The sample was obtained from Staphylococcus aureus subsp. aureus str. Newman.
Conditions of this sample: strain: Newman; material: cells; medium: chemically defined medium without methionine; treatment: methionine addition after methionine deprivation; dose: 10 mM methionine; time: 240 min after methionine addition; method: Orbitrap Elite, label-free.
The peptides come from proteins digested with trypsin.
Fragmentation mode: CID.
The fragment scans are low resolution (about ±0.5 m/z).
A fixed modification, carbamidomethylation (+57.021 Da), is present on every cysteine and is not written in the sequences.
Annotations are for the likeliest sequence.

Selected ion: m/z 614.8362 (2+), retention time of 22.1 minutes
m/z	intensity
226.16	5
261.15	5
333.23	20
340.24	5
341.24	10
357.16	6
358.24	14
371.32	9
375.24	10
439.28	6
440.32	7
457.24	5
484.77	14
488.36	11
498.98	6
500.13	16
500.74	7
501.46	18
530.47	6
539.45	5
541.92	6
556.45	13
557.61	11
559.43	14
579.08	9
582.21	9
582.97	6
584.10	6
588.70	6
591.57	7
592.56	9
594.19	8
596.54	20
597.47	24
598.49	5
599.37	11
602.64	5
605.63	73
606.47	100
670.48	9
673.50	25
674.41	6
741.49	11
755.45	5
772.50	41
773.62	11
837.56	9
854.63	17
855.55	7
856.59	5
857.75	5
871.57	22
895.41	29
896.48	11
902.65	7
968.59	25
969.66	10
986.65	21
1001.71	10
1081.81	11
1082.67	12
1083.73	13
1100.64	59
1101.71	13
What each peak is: 261.15: y2 +NK | 375.24: y3 +N | 488.36: y4 +L | 559.43: y5 +A | 673.50: y6 +N | 772.50: y7 +V | 871.57: y8 +V | 986.65: y9 +D | 1100.64: y10 +N | 358.24: b3 +KND | 457.24: b4 +V | 556.45: b5 +V | 670.48: b6 +N | 741.49: b7 +A | 371.32: b7(2+) | 854.63: b8 +L | 968.59: b9 +N | 1082.67: b10 +N | 755.45: y7-NH3 | 226.16: b2-NH3 | 340.24: b3-H2O | 341.24: b3-NH3 | 439.28: b4-H2O | 440.32: b4-NH3 | 539.45: b5-NH3 | 837.56: b8-NH3 | 605.63: prec-H2O(2+) | 674.41: y6 13C | 773.62: y7 13C | 855.55: b8 13C | 969.66: b9 13C | 1101.71: y10 13C
Plausible peptides:
1. KNDVVNALNNK	confident, 99%
Modified residues: none
Mass error: +0.6 ppm
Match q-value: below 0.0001
Species: Staphylococcus aureus
Precursor neutral mass: 1227.658 Da
Order not fixed by the main ion series: none